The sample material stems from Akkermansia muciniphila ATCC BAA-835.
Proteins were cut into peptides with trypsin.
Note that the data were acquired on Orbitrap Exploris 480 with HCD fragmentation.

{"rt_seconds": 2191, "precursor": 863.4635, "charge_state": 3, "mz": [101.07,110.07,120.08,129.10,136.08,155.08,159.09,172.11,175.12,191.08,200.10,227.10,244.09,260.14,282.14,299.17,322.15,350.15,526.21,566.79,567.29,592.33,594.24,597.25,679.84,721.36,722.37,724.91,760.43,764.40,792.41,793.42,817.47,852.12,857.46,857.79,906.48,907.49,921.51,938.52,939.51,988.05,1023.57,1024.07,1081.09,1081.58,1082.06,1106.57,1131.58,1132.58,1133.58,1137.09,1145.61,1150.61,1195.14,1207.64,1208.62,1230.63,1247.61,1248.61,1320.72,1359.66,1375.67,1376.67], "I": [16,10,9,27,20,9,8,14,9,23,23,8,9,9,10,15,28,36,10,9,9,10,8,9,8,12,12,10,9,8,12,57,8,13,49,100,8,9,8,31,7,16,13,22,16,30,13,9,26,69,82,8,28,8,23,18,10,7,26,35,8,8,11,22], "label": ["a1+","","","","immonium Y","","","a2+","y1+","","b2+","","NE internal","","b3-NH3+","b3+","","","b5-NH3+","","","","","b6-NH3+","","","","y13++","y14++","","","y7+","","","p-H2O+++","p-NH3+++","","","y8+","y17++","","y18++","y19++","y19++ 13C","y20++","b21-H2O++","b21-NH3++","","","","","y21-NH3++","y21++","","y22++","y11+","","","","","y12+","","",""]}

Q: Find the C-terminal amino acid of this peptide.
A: It is arginine (R).

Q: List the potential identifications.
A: QAVEDAVNEIAKITGQKPSVTYAR, 0.99

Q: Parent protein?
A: Large ribosomal subunit protein uL5 (rplE, B2UQM3), residues 50 to 73.

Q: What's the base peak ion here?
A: The signal at m/z 857.79 corresponds to p-NH3+++, namely the whole peptide after loss of ammonia.

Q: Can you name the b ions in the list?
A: b2 and b3.